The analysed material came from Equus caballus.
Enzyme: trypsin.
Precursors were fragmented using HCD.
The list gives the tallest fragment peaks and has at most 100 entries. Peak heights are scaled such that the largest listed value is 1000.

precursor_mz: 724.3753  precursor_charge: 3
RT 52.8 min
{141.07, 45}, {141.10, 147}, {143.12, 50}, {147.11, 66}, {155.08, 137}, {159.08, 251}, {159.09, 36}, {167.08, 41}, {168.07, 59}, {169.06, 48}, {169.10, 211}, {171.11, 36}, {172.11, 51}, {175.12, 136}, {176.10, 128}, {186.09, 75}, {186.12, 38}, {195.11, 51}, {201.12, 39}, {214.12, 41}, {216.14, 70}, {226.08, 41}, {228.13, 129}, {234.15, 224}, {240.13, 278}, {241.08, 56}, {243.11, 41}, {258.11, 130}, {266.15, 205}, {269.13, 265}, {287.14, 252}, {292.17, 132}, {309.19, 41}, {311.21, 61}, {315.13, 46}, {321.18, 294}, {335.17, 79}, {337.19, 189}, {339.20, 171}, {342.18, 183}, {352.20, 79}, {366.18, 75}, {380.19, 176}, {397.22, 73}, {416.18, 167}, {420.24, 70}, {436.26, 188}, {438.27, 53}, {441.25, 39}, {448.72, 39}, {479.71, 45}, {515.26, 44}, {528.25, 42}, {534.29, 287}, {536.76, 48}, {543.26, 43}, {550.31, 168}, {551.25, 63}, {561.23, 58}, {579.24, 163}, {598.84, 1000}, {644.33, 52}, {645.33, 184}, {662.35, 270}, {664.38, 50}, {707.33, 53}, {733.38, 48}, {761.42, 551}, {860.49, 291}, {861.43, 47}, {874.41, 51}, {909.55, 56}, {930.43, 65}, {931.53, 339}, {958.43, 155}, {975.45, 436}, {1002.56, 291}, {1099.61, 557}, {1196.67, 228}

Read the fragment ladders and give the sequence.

The neutral mass calculated from the precursor m/z 724.3753 and charge 3+ is 2170.104 Da.

y series, read from the C-terminus, starting from water plus a proton (19.018):
y1 147.11: +128.09 = K
y2 234.15: +87.04 = S
y3 321.18: +87.03 = S
y4 420.24: +99.06 = V
y5 534.29: +114.05 = N
y6 662.35: +128.06 = Q
y7 761.42: +99.07 = V
y8 860.49: +99.07 = V
y9 931.53: +71.04 = A
y10 1002.56: +71.03 = A
y11 1099.61: +97.05 = P
y12 1196.67: +97.06 = P
From the end of the y ladder to the whole peptide (MH+): 974.44 = an unassigned stretch

b ions: N-terminus first, starting mass one proton (1.007):
b2 159.08: +158.07 = perhaps A + S, or G + T (order unknown)
b3 287.14: +128.06 = Q
b4 416.18: +129.04 = E
b5 579.24: +163.06 = Y
b6 707.33: +128.09 = K
b 975.45: +268.12 = an unassigned stretch

That gives [gap 158.07]QEYK[gap 268.12]PPAAVVQNVSSK; these steps do not settle the rest.

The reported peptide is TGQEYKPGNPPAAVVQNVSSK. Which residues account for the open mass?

The gap of 158.07 is TG, calculated 158.069.
The gap of 268.12 is PGN, calculated 268.117.
The whole peptide comes to 2170.102 Da, against 2170.104 measured.

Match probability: 99%
Peak annotations:
141.07 b2-H2O
141.10 PA-CO internal
143.12 AV-CO internal
147.11 y1
155.08 PG internal
159.08 b2
169.10 PA internal
171.11 AV internal
186.09 GQ internal
186.12 NV-CO internal
195.11 PP internal
214.12 NV internal
216.14 y2-H2O
228.13 VQ internal
234.15 y2
240.13 PAA internal
243.11 QN internal
258.11 QE internal
266.15 PPA internal
269.13 b3-H2O
287.14 b3
292.17 YK internal
315.13 GQE internal
321.18 y3
337.19 PPAA internal
339.20 PAAV internal
342.18 VQN internal
366.18 PGNP internal
380.19 NPPA internal
397.22 KPGN internal
416.18 b4
420.24 y4
436.26 PPAAV internal
438.27 PAAVV internal
441.25 VVQN internal
479.71 b9-NH3++
528.25 b10-NH3++
534.29 y5
536.76 b10++
550.31 y11++
551.25 a5
561.23 b5-H2O
579.24 b5
598.84 y12++
644.33 y6-H2O
645.33 y6-NH3
662.35 y6
707.33 b6
761.42 y7
860.49 y8
931.53 y9
958.43 b9-NH3
975.45 b9
1002.56 y10
1099.61 y11
1196.67 y12